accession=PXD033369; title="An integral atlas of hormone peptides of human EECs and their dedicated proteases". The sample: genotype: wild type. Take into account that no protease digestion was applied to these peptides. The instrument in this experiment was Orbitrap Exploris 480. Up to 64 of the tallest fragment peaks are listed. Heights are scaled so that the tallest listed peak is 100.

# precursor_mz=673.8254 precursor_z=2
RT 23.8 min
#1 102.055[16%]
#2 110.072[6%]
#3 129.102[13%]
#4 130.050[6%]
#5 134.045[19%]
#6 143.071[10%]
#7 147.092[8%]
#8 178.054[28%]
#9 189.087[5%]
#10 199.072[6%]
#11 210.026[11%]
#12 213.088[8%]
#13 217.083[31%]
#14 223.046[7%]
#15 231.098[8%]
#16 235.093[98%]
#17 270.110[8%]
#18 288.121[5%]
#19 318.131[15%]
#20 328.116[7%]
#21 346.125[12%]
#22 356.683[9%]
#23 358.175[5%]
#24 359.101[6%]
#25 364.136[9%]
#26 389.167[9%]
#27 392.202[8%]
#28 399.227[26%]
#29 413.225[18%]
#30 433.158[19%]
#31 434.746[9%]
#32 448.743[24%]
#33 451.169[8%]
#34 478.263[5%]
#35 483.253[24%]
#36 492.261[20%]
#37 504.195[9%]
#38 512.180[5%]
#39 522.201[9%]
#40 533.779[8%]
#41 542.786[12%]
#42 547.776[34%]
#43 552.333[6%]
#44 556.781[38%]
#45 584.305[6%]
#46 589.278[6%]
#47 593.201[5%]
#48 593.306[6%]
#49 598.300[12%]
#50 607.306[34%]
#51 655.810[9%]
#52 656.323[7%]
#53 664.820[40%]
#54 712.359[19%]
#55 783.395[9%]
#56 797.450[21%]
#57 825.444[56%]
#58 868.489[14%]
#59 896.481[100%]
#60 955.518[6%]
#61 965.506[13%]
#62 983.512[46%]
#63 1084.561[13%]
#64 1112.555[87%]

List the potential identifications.
LGPRQC(+57.02)IASETD (confidence 0.99)

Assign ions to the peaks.
m/z 102.055: imm(E)
m/z 134.045: y1
m/z 213.088: int(ET-18)
m/z 217.083: y2-18
m/z 231.098: int(ET)
m/z 235.093: y2
m/z 270.110: int(ASE-18)
m/z 288.121: int(ASE)
m/z 318.131: int(SET)
m/z 346.125: y3-18
m/z 356.683: b6^2
m/z 364.136: y3
m/z 389.167: int(ASET)
m/z 413.225: b7^2
m/z 433.158: y4-18
m/z 448.743: b8^2
m/z 451.169: y4
m/z 483.253: b9-18^2
m/z 492.261: b9^2
m/z 504.195: y5-18
m/z 522.201: y5
m/z 547.776: b10-18^2
m/z 556.781: b10^2
m/z 598.300: b11-18^2
m/z 607.306: b11^2
m/z 664.820: prec-18^2
m/z 712.359: b6
m/z 797.450: a7
m/z 825.444: b7
m/z 868.489: a8
m/z 896.481: b8
m/z 955.518: a9
m/z 965.506: b9-18
m/z 983.512: b9
m/z 1084.561: a10
m/z 1112.555: b10

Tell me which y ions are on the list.
y1, y2, y3, y4 and y5.